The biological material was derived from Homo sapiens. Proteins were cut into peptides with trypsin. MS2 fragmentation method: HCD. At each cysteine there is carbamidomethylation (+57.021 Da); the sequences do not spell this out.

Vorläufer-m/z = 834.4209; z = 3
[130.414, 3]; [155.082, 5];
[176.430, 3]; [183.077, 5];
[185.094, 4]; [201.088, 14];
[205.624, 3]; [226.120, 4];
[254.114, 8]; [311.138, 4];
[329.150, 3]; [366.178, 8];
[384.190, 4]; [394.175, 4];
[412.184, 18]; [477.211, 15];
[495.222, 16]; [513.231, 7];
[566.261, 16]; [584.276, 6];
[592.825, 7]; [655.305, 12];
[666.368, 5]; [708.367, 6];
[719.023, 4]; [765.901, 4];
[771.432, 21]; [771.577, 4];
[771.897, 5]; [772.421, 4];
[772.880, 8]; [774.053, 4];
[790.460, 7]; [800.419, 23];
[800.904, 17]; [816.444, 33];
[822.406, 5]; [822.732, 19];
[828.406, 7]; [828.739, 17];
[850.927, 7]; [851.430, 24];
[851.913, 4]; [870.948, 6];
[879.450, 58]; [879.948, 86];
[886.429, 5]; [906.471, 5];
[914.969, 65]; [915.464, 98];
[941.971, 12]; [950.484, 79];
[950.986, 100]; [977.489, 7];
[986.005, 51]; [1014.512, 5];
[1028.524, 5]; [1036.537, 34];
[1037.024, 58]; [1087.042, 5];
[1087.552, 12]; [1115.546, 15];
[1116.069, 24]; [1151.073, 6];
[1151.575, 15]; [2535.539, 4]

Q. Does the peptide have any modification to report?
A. Nope.

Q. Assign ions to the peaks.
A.
ion	m/z
y9^2	592.825
y13^2	771.897
y14^2	800.419
y15^2	850.927
y16^2	879.450
y17^2	914.969
y18^2	950.484
y19^2	986.005
y20^2	1036.537
y21^2	1087.042
y22^2	1115.546
y23^2	1151.073
b2	201.088
b4	329.150
y16-NH3^2	870.948
y17-NH3^2	906.471
y18-NH3^2	941.971
y19-NH3^2	977.489
b2-H2O	183.077
b3-H2O	254.114
b4-H2O	311.138
b5-H2O	412.184
b6-H2O	513.231
b7-H2O	584.276
b8-H2O	655.305
prec-H2O^3	828.406
prec-NH3^3	828.739
int QP	226.120
y16^2 13C	879.948
y17^2 13C	915.464
y18^2 13C	950.986
y21^2 13C	1087.552
y23^2 13C	1151.575

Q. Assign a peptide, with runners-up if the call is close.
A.
- EAAGTTAAAGTGGATEQPPRHREHK, 99%